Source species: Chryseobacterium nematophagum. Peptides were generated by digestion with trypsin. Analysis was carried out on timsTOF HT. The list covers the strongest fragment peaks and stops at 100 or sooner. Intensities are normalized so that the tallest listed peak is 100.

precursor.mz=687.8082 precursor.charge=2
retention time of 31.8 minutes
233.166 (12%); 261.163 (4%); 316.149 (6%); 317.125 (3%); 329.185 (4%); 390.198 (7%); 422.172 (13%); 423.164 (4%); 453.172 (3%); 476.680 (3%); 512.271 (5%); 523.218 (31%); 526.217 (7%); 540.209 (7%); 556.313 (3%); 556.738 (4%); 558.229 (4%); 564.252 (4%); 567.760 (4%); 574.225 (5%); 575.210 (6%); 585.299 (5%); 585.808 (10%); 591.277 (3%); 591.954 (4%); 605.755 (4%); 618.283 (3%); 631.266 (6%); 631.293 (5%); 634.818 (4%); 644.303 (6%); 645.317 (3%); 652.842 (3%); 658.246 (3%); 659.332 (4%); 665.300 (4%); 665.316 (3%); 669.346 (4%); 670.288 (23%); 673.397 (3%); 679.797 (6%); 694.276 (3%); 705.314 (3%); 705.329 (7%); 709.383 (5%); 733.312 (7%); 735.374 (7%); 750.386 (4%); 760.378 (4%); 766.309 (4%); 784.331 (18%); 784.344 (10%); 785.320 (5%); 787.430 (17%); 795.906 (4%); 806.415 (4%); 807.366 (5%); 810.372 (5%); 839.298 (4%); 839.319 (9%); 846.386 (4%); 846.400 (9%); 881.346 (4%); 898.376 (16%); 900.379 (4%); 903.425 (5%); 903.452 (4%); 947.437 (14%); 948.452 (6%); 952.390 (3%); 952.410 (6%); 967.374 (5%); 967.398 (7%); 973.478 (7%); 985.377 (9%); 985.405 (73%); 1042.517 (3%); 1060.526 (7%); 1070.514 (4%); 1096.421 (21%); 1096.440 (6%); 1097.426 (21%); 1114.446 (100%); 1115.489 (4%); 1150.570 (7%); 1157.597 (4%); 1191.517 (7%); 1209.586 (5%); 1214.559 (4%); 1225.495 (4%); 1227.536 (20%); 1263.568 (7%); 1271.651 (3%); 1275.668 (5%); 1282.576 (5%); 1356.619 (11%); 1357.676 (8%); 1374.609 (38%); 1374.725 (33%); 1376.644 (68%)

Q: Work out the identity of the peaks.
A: 422.17: y3 | 523.22: y4 | 670.29: y5 | 784.33: y6 | 898.38: y7 | 985.41: y8 | 1114.45: y9 | 1227.54: y10 | 261.16: b2 | 390.20: b3 | 591.28: b5 | 705.31: b6 | 766.31: y6-H2O | 881.35: y7-NH3 | 967.40: y8-H2O | 1097.43: y9-NH3 | 605.76: y10-NH3++ | 1096.44: b9-NH3 | 233.17: a2 | 1374.61: parent

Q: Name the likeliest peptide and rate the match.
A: FLESNNFTC[Carbamidomethyl]DK
P(correct): 99%
Also possible: nothing close
Likely also present: TDVITINDEEAR (2+, m/z 688.34): 316.15: b3 | 733.31: y6 | 846.40: y7 | 1060.53: y9